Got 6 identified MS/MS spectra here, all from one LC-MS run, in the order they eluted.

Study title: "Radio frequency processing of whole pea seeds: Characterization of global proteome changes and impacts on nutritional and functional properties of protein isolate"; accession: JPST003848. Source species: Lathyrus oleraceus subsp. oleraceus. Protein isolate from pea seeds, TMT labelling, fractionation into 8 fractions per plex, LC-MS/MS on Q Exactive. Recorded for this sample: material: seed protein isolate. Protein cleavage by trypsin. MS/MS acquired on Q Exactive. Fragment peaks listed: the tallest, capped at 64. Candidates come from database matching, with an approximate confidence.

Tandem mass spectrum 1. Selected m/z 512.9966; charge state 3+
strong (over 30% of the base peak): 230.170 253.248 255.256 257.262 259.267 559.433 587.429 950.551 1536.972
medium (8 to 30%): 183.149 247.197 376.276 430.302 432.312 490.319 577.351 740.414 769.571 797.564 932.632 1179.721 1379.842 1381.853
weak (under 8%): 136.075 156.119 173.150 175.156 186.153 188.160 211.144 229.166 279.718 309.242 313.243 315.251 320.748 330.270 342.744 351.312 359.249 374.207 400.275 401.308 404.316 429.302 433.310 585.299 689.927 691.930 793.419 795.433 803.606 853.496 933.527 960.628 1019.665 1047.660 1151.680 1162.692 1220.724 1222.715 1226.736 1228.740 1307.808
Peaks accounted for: {"136.075": "immonium Y", "230.170": "tag ion", "342.744": "b2++", "359.249": "y1-NH3", "374.207": "int. PIY", "376.276": "y1", "490.319": "y2", "559.433": "a1", "577.351": "y3", "587.429": "b1", "740.414": "y4", "769.571": "a3", "797.564": "b3", "853.496": "y5", "932.632": "a4", "933.527": "y6-NH3", "950.551": "y6", "960.628": "b4", "1019.665": "a5", "1047.660": "b5", "1536.972": "p"}
Leading candidate: (+229.16)-K(+229.16)PIYSNK(+229.16)
Probability correct: 0.99
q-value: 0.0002; Organism: Pisum sativum; Residues whose order the peaks leave open: none

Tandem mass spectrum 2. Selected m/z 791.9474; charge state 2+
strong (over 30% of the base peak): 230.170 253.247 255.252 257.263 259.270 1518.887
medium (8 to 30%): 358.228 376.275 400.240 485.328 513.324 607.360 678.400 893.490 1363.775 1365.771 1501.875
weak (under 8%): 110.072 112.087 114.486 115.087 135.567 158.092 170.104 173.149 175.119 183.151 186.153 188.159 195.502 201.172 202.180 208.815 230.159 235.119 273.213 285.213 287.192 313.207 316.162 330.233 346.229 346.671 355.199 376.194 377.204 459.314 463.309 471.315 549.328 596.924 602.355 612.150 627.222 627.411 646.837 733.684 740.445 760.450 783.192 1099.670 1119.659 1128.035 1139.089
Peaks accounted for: {"230.170": "tag ion", "376.275": "y1", "377.204": "b1", "400.240": "b2-CH4SO", "463.309": "y2", "513.324": "b3-CH4SO", "549.328": "a3", "607.360": "y4", "678.400": "y5", "893.490": "y7", "1119.659": "y9"}
Leading candidate: (+229.16)-M(+15.99)SILNTAGSSK(+229.16)
Probability correct: 0.90
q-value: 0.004; Organism: Pisum sativum; Residues whose order the peaks leave open: N5-T6, G8-S9

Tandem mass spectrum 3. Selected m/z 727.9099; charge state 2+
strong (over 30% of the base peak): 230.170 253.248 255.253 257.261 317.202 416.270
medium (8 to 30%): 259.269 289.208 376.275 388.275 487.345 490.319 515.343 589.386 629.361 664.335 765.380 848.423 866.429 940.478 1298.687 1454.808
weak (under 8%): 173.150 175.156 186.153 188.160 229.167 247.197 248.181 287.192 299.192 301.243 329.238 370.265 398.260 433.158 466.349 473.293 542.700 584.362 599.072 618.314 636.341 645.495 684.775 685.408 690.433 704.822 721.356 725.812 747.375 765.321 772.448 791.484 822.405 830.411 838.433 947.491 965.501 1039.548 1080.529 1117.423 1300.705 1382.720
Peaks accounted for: {"230.170": "tag ion", "289.208": "a1", "317.202": "b1", "376.275": "y1", "388.275": "a2", "398.260": "b2-H2O", "416.270": "b2", "473.293": "y2-NH3", "487.345": "a3", "490.319": "y2", "515.343": "b3", "589.386": "y3", "636.341": "a4", "664.335": "b4", "690.433": "y4", "747.375": "b5-H2O", "765.380": "b5", "791.484": "y5", "838.433": "a6", "848.423": "b6-H2O", "866.429": "b6", "940.478": "y6", "947.491": "b7-H2O", "965.501": "b7", "1039.548": "y7", "1454.808": "p"}
Leading candidate: [+229.1629]-SVVC[+45.9877]TTVNK[+229.1629]
Probability correct: 0.90
Organism: Pisum sativum

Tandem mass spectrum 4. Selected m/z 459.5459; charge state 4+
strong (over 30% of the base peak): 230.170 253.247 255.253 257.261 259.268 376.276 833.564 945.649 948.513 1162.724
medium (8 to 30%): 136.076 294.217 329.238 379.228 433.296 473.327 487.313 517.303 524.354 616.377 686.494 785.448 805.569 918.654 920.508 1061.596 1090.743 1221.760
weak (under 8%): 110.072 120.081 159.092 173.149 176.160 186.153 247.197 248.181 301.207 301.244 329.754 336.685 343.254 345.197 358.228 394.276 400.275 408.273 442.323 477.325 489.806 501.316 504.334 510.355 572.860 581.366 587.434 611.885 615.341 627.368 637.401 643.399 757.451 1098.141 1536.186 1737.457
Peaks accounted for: {"120.081": "immonium F", "230.170": "tag ion", "294.217": "b1++", "376.276": "y1", "473.327": "y2", "524.354": "b5++", "572.860": "b6-H2O++", "587.434": "b1", "616.377": "b7-H2O++", "686.494": "b2", "805.569": "a3", "833.564": "b3", "1162.724": "b6"}
Leading candidate: (+229.16)-K(+229.16)VFITDSLPK(+229.16)
Probability correct: 0.99
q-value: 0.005; Organism: Pisum sativum; Residues whose order the peaks leave open: I4-T5, S7-L8

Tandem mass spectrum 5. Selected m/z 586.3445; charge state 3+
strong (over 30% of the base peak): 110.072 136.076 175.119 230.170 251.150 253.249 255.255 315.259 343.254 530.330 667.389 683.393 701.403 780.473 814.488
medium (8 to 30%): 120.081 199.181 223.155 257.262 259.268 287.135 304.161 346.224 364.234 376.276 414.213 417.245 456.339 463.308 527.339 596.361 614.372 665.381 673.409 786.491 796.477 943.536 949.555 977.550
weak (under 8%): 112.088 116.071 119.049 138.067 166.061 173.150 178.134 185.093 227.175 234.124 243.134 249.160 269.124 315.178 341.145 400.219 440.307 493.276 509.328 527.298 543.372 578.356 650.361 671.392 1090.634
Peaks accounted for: {"110.072": "immonium H", "112.088": "immonium R-NH3", "136.076": "immonium Y", "175.119": "y1", "185.093": "int. PS", "199.181": "int. LI-CO", "223.155": "int. LH-CO", "227.175": "int. LI", "230.170": "tag ion", "243.134": "int. IE", "251.150": "int. LH", "287.135": "y2-NH3", "304.161": "y2", "315.259": "a1", "343.254": "b1", "364.234": "int. LHL", "400.219": "y3-NH3", "414.213": "int. YLH", "417.245": "y3", "440.307": "b2", "493.276": "int. HLIE", "509.328": "b3-H2O", "527.298": "int. LYLH", "527.339": "b3", "530.330": "y4", "596.361": "b4-H2O", "614.372": "b4", "650.361": "y5-NH3", "667.389": "y5", "673.409": "a5", "683.393": "b5-H2O", "701.403": "b5", "780.473": "y6", "786.491": "a6", "796.477": "b6-H2O", "814.488": "b6", "943.536": "y7", "949.555": "a7", "977.550": "b7", "1090.634": "b8"}
Leading candidate: (+229.16)-LPSSSLYLHLIER
Probability correct: 0.99
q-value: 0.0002; Organism: Pisum sativum; Residues whose order the peaks leave open: none

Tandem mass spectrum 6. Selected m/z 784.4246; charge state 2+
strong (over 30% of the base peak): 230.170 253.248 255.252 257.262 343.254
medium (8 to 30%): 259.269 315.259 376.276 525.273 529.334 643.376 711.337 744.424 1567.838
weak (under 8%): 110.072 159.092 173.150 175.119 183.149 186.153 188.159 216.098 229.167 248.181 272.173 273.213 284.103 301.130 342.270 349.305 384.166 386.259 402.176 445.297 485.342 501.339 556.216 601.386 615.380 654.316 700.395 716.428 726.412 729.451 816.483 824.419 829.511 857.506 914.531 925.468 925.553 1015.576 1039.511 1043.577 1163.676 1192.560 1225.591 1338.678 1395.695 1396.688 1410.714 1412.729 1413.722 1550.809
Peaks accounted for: {"159.092": "immonium W", "230.170": "tag ion", "315.259": "a1", "343.254": "b1", "376.276": "y1", "384.166": "int. WNT-H2O", "402.176": "int. WNT", "501.339": "a2", "525.273": "y2", "529.334": "b2", "615.380": "a3", "643.376": "b3", "654.316": "y3", "711.337": "y4", "716.428": "a4", "726.412": "b4-H2O", "744.424": "b4", "824.419": "y5", "829.511": "a5", "857.506": "b5", "914.531": "b6", "925.468": "y6", "1015.576": "a7", "1039.511": "y7", "1043.577": "b7", "1192.560": "b8", "1225.591": "y8", "1567.838": "p"}
Leading candidate: [+229.1629]-LWNTLGEC[+45.9877]K[+229.1629]
Probability correct: 0.90
Organism: Pisum sativum
Probably co-isolated: (+229.16)-AIAIMSHPIPSTNDSQSVQVILPQK(+229.16) [z=4] - y3 601.386, b5 729.451, b6 816.483, b9 1163.676